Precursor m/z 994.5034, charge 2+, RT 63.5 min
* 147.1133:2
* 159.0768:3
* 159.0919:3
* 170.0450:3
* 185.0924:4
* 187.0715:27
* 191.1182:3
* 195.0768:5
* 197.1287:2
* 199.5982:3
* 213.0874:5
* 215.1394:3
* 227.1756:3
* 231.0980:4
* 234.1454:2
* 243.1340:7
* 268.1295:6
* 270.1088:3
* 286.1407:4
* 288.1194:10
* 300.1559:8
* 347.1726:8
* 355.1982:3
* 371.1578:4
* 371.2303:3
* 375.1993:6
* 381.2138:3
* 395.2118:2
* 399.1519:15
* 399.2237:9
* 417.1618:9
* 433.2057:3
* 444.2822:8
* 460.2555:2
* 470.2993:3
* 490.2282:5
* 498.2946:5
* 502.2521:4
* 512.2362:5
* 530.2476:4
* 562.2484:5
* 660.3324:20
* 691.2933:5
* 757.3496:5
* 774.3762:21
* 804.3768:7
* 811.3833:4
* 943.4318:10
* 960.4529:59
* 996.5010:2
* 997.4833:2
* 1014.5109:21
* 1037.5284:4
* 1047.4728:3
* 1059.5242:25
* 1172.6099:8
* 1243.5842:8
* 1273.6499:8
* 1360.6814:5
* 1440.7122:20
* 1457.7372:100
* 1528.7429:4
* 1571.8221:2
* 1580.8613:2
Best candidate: AFQLATINDPILEENDGK 0.99
Mods: none
Elemental formula: C87H138N22O31
Precursor error: +1.2 ppm
Share of listed intensity explained: 13%
Bond coverage: 9 of 17
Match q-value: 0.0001
Protein match: DNA-directed RNA polymerase subunit omega (rpoZ, A0A0B7GZ33)
Residues: 26-43
Neutral mass: 1986.992 Da
Annotation:
147.1133	y1
191.1182	a2
347.1726	b3
433.2057	y4
460.2555	b4
562.2484	y5
691.2933	y6
804.3768	y7
996.5010	y9-H2O
997.4833	y9-NH3
1014.5109	y9
1243.5842	y11
1528.7429	y14
Another precursor seems to contribute: ETGELPSTLVWNGLDNNK, 2+, precursor 993.99. Ions: b2 231.0980, b3 288.1194, y3 375.1993, b4 417.1618, y4 490.2282, b5 530.2476, y6 660.3324, y7 774.3762, y8 960.4529, y9 1059.5242, y10 1172.6099, y11 1273.6499, y12 1360.6814, y13 1457.7372

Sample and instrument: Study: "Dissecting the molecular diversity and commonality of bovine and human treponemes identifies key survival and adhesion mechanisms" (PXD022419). Experimental condition: organism: Treponema phagedenis; material: cell pellet. The protease used was trypsin. Data acquired on Q Exactive.